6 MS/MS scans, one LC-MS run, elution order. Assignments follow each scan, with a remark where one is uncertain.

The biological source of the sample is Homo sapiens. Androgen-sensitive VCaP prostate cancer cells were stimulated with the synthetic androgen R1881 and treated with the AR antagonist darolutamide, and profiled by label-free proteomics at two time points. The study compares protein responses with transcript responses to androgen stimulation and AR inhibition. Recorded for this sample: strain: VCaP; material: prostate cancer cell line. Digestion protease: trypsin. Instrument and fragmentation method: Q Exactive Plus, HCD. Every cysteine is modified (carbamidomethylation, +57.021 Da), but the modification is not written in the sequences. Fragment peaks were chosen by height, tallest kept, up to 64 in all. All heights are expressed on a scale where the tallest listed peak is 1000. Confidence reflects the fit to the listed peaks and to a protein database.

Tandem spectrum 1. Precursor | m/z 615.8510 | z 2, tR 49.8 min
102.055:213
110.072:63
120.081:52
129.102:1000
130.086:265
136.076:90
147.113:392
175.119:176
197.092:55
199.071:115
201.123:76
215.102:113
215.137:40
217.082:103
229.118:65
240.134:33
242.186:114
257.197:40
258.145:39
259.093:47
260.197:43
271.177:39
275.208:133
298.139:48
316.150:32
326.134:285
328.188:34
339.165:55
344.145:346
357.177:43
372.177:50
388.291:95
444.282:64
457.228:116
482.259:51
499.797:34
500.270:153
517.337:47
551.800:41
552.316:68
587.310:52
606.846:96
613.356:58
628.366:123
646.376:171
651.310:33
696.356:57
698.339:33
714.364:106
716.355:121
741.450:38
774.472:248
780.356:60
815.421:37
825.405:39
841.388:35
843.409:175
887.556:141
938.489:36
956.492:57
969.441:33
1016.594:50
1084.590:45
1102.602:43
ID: [Formyl]-VSELKEELKK
Estimated confidence: 90%
Modified residues: formylation on the N-terminus
Share of listed intensity explained: 78%
From protein: Heterogeneous nuclear ribonucleoprotein U (HNRNPU, Q00839)
Protein's organism: Homo sapiens
Order taken from the database: none
Interpreted peaks: 147.113 [y1]; 275.208 [y2]; 388.291 [y3]; 517.337 [y4]; 646.376 [y5]; 774.472 [y6]; 887.556 [y7]; 444.282 [y7++]; 1016.594 [y8]; 552.316 [y9++]; 215.102 [b2]; 344.145 [b3]; 457.228 [b4]; 714.364 [b6]; 843.409 [b7]; 956.492 [b8]; 1084.590 [b9]; 129.102 [y1-H2O]; 130.086 [y1-NH3]; 257.197 [y2-H2O]; 628.366 [y5-H2O]; 499.797 [y8-H2O++]; 197.092 [b2-H2O]; 326.134 [b3-H2O]; 696.356 [b6-H2O]; 825.405 [b7-H2O]; 938.489 [b8-H2O]; 316.150 [a3]; 606.846 [prec-H2O++]; 199.071 [internal SE-H2O]; 217.082 [internal SE]; 240.134 [internal KE-H2O]; 242.186 [internal LK]; 258.145 [internal KE]; 259.093 [internal EE]; 372.177 [internal EEL]; 500.270 [internal ELKE]; 102.055 [imm. E]

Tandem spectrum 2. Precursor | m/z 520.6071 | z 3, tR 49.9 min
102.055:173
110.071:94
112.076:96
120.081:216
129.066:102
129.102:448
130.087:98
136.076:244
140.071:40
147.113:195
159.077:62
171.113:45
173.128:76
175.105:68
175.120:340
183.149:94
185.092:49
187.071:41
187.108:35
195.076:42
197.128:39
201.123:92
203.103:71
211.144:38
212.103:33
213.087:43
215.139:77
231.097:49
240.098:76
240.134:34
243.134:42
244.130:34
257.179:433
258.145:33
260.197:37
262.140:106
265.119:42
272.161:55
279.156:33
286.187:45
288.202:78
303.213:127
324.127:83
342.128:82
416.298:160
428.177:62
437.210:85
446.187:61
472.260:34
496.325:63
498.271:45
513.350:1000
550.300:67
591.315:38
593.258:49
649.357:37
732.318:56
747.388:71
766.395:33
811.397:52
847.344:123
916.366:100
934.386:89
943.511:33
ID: ETE[Dehydrated]FKDDSLPIKR
Estimated confidence: 25%
Other candidates: E[Dehydrated]TEFKDDSLPIKR (prob. 25%); ET[Dehydrated]EFKDDSLPIKR (prob. 20%); ETEFKDD[Dehydrated]SLPIKR (prob. 5%)
Interpreted peaks under the best match: 175.120 [y1]; 303.213 [y2]; 416.298 [y3]; 513.350 [y4]; 257.179 [y4++]; 943.511 [y8]; 472.260 [y8++]; 231.097 [b2]; 342.128 [b3]; 732.318 [b6]; 847.344 [b7]; 934.386 [b8]; 286.187 [y2-NH3]; 496.325 [y4-NH3]; 213.087 [b2-H2O]; 916.366 [b8-H2O]; 102.055 [a1]; 203.103 [a2]; 173.128 [internal SL-CO]; 183.149 [internal LP-CO]; 201.123 [internal SL]; 211.144 [internal LP]; 244.130 [internal KD]; 446.187 [internal KDDS]; 120.081 [imm. F]

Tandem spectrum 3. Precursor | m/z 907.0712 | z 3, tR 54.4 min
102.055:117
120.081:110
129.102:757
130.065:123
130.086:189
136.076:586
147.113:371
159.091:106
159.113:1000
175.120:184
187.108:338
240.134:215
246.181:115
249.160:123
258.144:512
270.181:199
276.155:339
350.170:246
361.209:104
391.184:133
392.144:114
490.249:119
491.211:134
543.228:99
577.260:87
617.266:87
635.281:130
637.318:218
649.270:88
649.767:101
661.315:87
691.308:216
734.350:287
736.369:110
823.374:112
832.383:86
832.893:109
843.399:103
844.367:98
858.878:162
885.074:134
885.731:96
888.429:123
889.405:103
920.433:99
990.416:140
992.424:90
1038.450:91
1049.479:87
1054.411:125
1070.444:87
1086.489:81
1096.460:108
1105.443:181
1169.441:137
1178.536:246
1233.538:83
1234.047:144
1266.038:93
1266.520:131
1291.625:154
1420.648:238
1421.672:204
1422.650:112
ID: SVYIDARDEELEKDTM[Oxidation]DNWDEK with an M+2 precursor
Estimated confidence: 99%
Modified residues: oxidation on M16
Share of listed intensity explained: 65%
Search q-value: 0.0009
From protein: Zinc finger CCCH domain-containing protein 15 (ZC3H15, Q8WU90)
Protein's organism: Homo sapiens
Order taken from the database: S1-V2, I4-D5, A6-D8, T15-D17
Interpreted peaks: 147.113 [y1]; 276.155 [y2]; 391.184 [y3]; 577.260 [y4]; 691.308 [y5]; 1054.411 [y8]; 1169.441 [y9]; 649.270 [y10++]; 1070.444 [y17++]; 1266.038 [y20++]; 844.367 [y20+++]; 187.108 [b2]; 350.170 [b3]; 920.433 [b8]; 1049.479 [b9]; 1178.536 [b10]; 1291.625 [b11]; 1420.648 [b12]; 832.383 [b14++]; 129.102 [y1-H2O]; 130.086 [y1-NH3]; 258.144 [y2-H2O]; 990.416 [y8-CH4SO]; 1105.443 [y9-CH4SO]; 1233.538 [y10-CH4SO]; 1234.047 [y20-CH4SO++]; 637.318 [b11-H2O++]; 823.374 [b14-H2O++]; 159.113 [a2]; 102.055 [imm. E]; 136.076 [imm. Y]; 159.091 [imm. W]; 649.767 [y10++ isotope]

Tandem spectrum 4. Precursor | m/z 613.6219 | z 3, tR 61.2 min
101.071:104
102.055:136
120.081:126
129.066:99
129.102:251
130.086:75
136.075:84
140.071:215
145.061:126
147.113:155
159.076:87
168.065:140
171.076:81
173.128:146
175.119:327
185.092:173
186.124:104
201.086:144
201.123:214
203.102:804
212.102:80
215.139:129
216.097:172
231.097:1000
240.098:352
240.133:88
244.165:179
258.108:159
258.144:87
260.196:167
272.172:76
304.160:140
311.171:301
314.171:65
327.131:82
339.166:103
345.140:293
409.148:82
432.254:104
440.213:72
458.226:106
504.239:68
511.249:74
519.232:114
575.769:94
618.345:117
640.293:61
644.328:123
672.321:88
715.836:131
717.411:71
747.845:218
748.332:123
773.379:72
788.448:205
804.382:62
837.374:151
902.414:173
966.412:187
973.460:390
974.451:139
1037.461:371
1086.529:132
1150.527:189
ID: TEISGAEIAEEM[Oxidation]EKER with an M+1 precursor
Estimated confidence: 99%
Modified residues: oxidation on M12
Share of listed intensity explained: 55%
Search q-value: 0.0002
From protein: Arf-GAP with SH3 domain, ANK repeat and PH domain-containing protein 2 (ASAP2, O43150)
Protein's organism: Homo sapiens
Order taken from the database: T1-E2, S4-A6, E11-E13
Interpreted peaks: 175.119 [y1]; 304.160 [y2]; 432.254 [y3]; 837.374 [y6]; 966.412 [y7]; 1037.461 [y8]; 519.232 [y8++]; 1150.527 [y9]; 575.769 [y9++]; 640.293 [y10++]; 747.845 [y13++]; 804.382 [y14++]; 231.097 [b2]; 773.379 [y6-CH4SO]; 902.414 [y7-CH4SO]; 973.460 [y8-CH4SO]; 715.836 [y13-CH4SO++]; 203.102 [a2]; 216.097 [internal SGA]; 240.098 [internal GAE-H2O]; 240.133 [internal ISG-H2O]; 258.108 [internal GAE]; 258.144 [internal ISG]; 314.171 [internal AEI]; 345.140 [internal SGAE]; 102.055 [imm. E]

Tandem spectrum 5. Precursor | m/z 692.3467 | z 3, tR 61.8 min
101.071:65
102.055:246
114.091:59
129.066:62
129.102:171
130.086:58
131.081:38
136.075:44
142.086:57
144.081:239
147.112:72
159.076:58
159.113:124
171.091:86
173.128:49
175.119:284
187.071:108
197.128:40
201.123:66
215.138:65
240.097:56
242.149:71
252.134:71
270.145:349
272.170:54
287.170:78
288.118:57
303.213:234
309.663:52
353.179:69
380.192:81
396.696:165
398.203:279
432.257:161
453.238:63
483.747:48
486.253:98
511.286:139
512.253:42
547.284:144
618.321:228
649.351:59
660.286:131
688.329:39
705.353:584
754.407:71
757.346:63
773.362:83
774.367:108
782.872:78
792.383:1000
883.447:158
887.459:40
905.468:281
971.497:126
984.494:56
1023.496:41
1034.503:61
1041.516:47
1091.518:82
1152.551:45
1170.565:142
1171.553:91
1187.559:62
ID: [Formyl]-LQQLKDETGELSSADEKR
Estimated confidence: 90%
Modified residues: formylation on the N-terminus
Share of listed intensity explained: 77%
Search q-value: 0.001
From protein: Regulator of nonsense transcripts 1 (UPF1, Q92900)
Protein's organism: Homo sapiens
Order taken from the database: K5-D6
Interpreted peaks: 175.119 [y1]; 303.213 [y2]; 432.257 [y3]; 547.284 [y4]; 618.321 [y5]; 309.663 [y5++]; 705.353 [y6]; 353.179 [y6++]; 792.383 [y7]; 396.696 [y7++]; 905.468 [y8]; 453.238 [y8++]; 1034.503 [y9]; 1091.518 [y10]; 782.872 [y14++]; 142.086 [b1]; 270.145 [b2]; 398.203 [b3]; 511.286 [b4]; 754.407 [b6]; 883.447 [b7]; 984.494 [b8]; 1041.516 [b9]; 1170.565 [b10]; 688.329 [y6-NH3]; 774.367 [y7-H2O]; 887.459 [y8-H2O]; 252.134 [b2-H2O]; 380.192 [b3-H2O]; 483.747 [b8-H2O++]; 512.253 [b9-H2O++]; 1152.551 [b10-H2O]; 114.091 [a1]; 242.149 [a2]; 131.081 [internal TG-CO]; 159.076 [internal TG]; 173.128 [internal LS-CO]; 187.071 [internal GE]; 201.123 [internal LS]; 288.118 [internal ETG]; 486.253 [internal LKDE]; 101.071 [imm. Q]; 102.055 [imm. E]

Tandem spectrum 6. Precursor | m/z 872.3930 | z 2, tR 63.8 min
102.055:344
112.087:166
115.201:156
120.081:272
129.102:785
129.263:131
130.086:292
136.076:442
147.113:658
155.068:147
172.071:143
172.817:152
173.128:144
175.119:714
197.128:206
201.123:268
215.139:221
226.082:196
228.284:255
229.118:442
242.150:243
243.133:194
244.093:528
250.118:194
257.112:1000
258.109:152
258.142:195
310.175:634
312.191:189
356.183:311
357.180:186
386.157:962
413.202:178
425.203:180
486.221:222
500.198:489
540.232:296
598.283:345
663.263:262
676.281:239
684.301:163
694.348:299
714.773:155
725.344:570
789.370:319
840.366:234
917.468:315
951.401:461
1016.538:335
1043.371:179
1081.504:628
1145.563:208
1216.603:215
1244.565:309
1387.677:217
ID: [Formyl]-DIENYIQDGKDDYK
Estimated confidence: 90%
Modified residues: formylation on the N-terminus
Share of listed intensity explained: 58%
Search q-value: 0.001
From protein: DNA repair protein RAD50 (RAD50, Q92878)
Protein's organism: Homo sapiens
Order taken from the database: D1-I2, I6-Q7, G9-K10
Interpreted peaks: 147.113 [y1]; 310.175 [y2]; 425.203 [y3]; 540.232 [y4]; 725.344 [y6]; 840.366 [y7]; 1081.504 [y9]; 1244.565 [y10]; 257.112 [b2]; 386.157 [b3]; 500.198 [b4]; 663.263 [b5]; 129.102 [y1-H2O]; 130.086 [y1-NH3]; 951.401 [y8-NH3]; 229.118 [a2]; 215.139 [internal IE-CO]; 226.082 [internal EN-H2O]; 242.150 [internal IQ]; 243.133 [internal IE]; 244.093 [internal EN]; 102.055 [imm. E]; 136.076 [imm. Y]